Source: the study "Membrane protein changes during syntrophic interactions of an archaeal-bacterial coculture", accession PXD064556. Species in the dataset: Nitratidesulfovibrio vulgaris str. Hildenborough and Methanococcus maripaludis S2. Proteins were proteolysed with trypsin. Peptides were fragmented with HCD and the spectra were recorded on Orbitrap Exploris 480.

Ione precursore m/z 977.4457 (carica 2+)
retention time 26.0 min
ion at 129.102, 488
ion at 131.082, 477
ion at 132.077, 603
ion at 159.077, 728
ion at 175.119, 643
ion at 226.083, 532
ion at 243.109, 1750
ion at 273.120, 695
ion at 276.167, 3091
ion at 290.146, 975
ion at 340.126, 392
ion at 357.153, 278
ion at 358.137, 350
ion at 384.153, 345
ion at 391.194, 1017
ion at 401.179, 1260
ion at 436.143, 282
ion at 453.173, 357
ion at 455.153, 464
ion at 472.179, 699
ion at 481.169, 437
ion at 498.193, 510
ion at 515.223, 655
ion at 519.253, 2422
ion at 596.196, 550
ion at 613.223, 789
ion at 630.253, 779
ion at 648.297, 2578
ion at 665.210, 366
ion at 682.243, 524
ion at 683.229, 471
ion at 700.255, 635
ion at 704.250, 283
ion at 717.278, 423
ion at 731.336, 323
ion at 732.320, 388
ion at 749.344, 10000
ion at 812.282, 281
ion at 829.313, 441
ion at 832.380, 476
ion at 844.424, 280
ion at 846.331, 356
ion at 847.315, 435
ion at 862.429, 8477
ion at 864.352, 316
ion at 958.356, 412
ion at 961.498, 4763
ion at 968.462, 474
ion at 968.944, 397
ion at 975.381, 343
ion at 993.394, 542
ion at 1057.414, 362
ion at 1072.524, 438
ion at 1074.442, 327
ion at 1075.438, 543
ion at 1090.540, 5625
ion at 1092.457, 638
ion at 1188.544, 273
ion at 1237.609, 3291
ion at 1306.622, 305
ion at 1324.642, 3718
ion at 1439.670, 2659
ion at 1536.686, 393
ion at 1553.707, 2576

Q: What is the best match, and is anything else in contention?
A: SANQNDSFEVITEQDTR
Reliability: almost certain

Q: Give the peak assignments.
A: 749.34: y6, 862.43: y7, 1090.54: y9, 961.50: y8, 1324.64: y11, 1237.61: y10, 276.17: y2, 1439.67: y12, 648.30: y5, 1553.71: y13, 519.25: y4, 243.11: internal NQ, 401.18: b4, 391.19: y3, 613.22: b6-NH3, 630.25: b6, 159.08: b2, 472.18: internal NQND, 273.12: b3, 515.22: b5, 175.12: y1, 1092.46: b10, 700.26: b7-NH3, 1075.44: b10-NH3, 993.39: b9, 498.19: b5-NH3, 131.08: a2, 832.38: y14-H2O++, 1072.52: y9-H2O, 717.28: b7, 1536.69: y13-NH3, 732.32: y6-NH3, 358.14: internal QND, 384.15: b4-NH3, 975.38: b9-H2O, 1074.44: b10-H2O, 731.34: y6-H2O, 864.35: b8, 1306.62: y11-H2O, 844.42: y7-H2O, 357.15: internal NQN

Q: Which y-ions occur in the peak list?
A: y1, y2, y3, y4, y5, y6, y7, y8, y9, y10, y11, y12 and y13.